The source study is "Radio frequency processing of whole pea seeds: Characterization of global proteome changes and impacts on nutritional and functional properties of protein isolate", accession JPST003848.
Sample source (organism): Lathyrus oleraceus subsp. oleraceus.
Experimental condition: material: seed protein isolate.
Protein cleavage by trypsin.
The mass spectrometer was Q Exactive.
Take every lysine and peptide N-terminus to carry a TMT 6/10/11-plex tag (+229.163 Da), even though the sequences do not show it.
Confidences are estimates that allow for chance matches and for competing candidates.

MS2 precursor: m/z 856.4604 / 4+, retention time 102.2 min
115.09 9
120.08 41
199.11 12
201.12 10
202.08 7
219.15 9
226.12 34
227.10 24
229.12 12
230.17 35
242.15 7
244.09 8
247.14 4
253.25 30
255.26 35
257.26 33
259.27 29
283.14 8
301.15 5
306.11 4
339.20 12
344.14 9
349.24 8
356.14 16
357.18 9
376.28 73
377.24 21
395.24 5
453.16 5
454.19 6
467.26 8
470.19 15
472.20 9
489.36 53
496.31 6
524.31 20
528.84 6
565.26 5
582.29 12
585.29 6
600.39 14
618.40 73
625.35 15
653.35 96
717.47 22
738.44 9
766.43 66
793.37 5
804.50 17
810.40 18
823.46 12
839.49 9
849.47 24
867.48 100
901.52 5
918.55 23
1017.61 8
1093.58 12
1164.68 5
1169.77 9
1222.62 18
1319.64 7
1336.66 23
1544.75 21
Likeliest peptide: FFEITPEENPQLQDLDIFVNSVEIK
Chance of being right: 0.99
Molecular formula: C152[13C]8H246N32[15N]2O48
Theoretical neutral mass: 3421.8063 Da
Intensity explained: 83%
Taxon: Pisum sativum
Fragment annotation: [(120.08, "imm F"), (199.11, "internal-TP"), (201.12, "internal-DL-CO"), (202.08, "internal-NS"), (219.15, "internal-FV-CO"), (226.12, "internal-PQ"), (227.10, "internal-PE"), (229.12, "internal-DL"), (230.17, "whole tag"), (242.15, "internal-QL"), (244.09, "internal-EN"), (247.14, "internal-FV"), (283.14, "internal-VNS-H2O"), (301.15, "internal-VNS"), (339.20, "internal-PQL"), (344.14, "internal-DLD"), (349.24, "a1"), (356.14, "internal-PEE"), (357.18, "internal-LQD"), (376.28, "y1"), (377.24, "b1"), (467.26, "internal-PQLQ"), (470.19, "internal-PEEN"), (472.20, "internal-QDLD"), (489.36, "y2"), (496.31, "a2"), (524.31, "b2"), (582.29, "internal-PQLQD"), (600.39, "y3-H2O"), (618.40, "y3"), (625.35, "a3"), (653.35, "b3"), (717.47, "y4"), (738.44, "a4"), (766.43, "b4"), (804.50, "y5"), (839.49, "a5"), (849.47, "b5-H2O"), (867.48, "b5"), (901.52, "y6-NH3"), (918.55, "y6"), (1017.61, "y7"), (1093.58, "b7"), (1164.68, "y8"), (1222.62, "b8"), (1319.64, "b9-NH3"), (1336.66, "b9"), (1544.75, "b11-NH3")]